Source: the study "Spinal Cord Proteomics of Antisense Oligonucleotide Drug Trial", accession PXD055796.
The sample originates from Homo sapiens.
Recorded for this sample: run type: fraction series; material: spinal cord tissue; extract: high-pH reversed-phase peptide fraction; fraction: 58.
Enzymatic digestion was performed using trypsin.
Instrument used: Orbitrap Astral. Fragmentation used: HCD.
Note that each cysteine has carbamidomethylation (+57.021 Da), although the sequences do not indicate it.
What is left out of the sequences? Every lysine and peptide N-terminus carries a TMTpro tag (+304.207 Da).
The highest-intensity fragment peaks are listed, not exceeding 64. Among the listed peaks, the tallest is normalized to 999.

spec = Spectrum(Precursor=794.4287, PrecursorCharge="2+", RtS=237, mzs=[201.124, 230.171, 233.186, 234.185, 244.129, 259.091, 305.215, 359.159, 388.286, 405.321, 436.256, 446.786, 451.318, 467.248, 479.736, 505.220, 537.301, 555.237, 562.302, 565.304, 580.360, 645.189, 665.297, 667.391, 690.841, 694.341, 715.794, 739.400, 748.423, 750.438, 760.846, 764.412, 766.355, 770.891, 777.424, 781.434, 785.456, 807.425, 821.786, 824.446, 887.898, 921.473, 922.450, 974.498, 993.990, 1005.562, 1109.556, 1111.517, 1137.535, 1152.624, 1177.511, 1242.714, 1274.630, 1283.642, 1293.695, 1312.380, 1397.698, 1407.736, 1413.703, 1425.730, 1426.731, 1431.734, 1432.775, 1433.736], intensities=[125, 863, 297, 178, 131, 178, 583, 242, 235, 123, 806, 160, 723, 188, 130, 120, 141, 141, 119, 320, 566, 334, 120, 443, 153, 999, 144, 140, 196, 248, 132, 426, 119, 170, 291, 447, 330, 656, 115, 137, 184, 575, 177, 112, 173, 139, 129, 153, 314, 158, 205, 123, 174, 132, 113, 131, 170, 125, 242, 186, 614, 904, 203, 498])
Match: MEELNSEK
Conf.: 99%
Mods: only the fixed ones | Calculated monoisotopic mass: 1586.8471 Da | Error: -2.7 ppm | Matched intensity: 41% | Protein match: Glycogen debranching enzyme (AGL, P35573) | Stretches of unproven order: none
What each peak is:
451.318  y1
580.360  y2
667.391  y3
781.434  y4
1152.624  y7
436.256  b1
565.304  b2
694.341  b3
807.425  b4
921.473  b5
1137.535  b7
764.412  y4-NH3
1005.562  y6-H2O
537.301  a2
305.215  cleaved tag